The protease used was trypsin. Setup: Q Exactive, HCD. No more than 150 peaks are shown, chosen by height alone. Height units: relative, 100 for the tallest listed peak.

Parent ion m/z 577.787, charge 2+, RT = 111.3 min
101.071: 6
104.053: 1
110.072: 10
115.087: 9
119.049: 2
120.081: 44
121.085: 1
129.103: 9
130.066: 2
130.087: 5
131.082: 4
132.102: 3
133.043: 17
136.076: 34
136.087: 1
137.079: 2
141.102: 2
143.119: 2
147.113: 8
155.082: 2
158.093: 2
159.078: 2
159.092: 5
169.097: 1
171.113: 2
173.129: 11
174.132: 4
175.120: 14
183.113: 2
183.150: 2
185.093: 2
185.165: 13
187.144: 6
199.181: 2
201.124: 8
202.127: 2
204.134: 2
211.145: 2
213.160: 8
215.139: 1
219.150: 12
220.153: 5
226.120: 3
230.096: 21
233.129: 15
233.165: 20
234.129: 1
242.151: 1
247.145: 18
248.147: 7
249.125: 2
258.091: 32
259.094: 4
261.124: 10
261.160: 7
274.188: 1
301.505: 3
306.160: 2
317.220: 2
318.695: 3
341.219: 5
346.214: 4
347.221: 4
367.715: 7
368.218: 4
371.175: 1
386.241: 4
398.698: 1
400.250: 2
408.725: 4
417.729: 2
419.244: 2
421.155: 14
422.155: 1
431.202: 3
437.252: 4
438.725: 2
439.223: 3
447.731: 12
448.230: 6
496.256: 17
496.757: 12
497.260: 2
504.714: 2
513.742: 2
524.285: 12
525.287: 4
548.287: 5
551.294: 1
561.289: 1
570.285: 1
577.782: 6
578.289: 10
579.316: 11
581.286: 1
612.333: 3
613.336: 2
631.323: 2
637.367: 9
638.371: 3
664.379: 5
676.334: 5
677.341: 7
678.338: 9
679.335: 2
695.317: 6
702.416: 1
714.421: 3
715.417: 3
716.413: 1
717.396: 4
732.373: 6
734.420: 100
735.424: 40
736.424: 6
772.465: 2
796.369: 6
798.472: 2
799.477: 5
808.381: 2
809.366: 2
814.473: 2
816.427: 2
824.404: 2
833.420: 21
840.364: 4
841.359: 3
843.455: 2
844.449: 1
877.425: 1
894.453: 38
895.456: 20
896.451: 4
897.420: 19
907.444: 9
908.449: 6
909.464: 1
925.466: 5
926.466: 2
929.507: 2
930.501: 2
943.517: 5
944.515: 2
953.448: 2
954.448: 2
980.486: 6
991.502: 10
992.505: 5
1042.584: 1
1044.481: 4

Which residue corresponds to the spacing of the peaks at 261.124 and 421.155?
The step is 160.031; cysteine (C) with carbamidomethylation has residue mass 160.031 and matches it.

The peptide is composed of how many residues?
Number of residues: 9.

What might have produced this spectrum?
YPC(cam)PLSYVR
Confidence: very strong
Lower-ranked matches: none

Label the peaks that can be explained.
133.043 imm(C(cam)), 136.076 imm(Y), 137.079 imm(Y) isotope, 158.093 y1-NH3, 175.120 y1, 233.129 a2, 261.124 b2, 274.188 y2, 367.715 y6 2+, 368.218 y6 2+ isotope, 371.175 internal C(cam)PL, 419.244 y3-H2O, 421.155 b3, 422.155 b3 isotope, 437.252 y3, 438.725 y7-H2O 2+, 439.223 y7-NH3 2+, 447.731 y7 2+, 448.230 y7 2+ isotope, 496.256 y8 2+, 496.757 y8 2+ isotope, 497.260 y8 2+ 2nd isotope, 524.285 y4, 525.287 y4 isotope, 637.367 y5, 638.371 y5 isotope, 717.396 y6-NH3, 734.420 y6, 735.424 y6 isotope, 736.424 y6 2nd isotope, 877.425 y7-NH3, 894.453 y7, 895.456 y7 isotope, 991.502 y8, 992.505 y8 isotope

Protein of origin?
tRNA-dihydrouridine(16/17) synthase [NAD(P)(+)]-like (DUS1L, A0A8V1AID9, Gallus gallus), residues 268 to 276.

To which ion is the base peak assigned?
mz=734.420; ion=y6; description=the last 6 residues (PLSYVR), charge 1+

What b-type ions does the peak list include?
b2 and b3.

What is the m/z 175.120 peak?
The signal at m/z 175.120 corresponds to y1, namely the last residue (R), charge 1+.